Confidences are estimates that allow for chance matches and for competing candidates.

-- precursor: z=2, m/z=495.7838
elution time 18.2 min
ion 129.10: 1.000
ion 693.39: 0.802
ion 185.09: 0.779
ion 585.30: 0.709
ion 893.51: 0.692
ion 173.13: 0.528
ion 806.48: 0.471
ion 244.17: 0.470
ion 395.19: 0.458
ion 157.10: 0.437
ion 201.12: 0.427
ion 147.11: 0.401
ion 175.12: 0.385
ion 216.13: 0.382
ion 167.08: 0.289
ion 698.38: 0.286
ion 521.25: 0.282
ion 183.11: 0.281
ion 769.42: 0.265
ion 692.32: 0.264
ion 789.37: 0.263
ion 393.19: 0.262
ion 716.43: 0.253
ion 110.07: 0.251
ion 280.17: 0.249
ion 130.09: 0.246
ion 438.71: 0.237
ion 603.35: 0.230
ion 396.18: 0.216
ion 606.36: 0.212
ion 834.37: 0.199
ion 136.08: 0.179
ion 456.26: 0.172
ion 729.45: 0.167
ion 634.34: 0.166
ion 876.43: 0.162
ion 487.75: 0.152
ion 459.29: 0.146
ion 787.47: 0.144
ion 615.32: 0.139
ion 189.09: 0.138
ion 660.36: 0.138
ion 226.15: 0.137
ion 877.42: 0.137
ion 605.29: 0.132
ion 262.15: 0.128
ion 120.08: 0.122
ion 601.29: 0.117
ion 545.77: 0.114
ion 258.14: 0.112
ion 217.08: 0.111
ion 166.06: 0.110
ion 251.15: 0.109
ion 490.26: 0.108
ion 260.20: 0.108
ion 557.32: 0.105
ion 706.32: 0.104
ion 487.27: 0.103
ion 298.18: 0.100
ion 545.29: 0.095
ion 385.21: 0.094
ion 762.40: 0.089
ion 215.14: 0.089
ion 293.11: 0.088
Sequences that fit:
  PSISFSKPK (firm, 99%)
Theoretical neutral mass: 989.5546 Da; Precursor mass error: -1.5 ppm; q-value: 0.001; Source protein: Nucleolar protein 56 (NOP56, O00567); Organism: Homo sapiens; Precursor neutral mass: 989.553 Da; Peptide ends: one end was not made by the enzyme; Order not shown by the fragments: S6-K7
Explained peaks: 147.11 is y1 | 244.17 is y2 | 459.29 is y4 | 606.36 is y5 | 693.39 is y6 | 806.48 is y7 | 893.51 is y8 | 185.09 is b2 | 298.18 is b3 | 385.21 is b4 | 129.10 is y1-H2O | 130.09 is y1-NH3 | 226.15 is y2-H2O | 167.08 is b2-H2O | 280.17 is b3-H2O | 601.29 is b6-H2O | 157.10 is a2 | 487.27 is precursor-NH3^2 | 120.08 is imm(F)

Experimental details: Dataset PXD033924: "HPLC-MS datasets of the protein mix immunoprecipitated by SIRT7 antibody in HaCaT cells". The sample comes from Homo sapiens. Sample conditions: strain: HaCaT; material: keratinocyte cell lysate; medium: DMEM with 10% fetal bovine serum. Protease: trypsin. Fragment spectra were generated by HCD and measured on Orbitrap Fusion.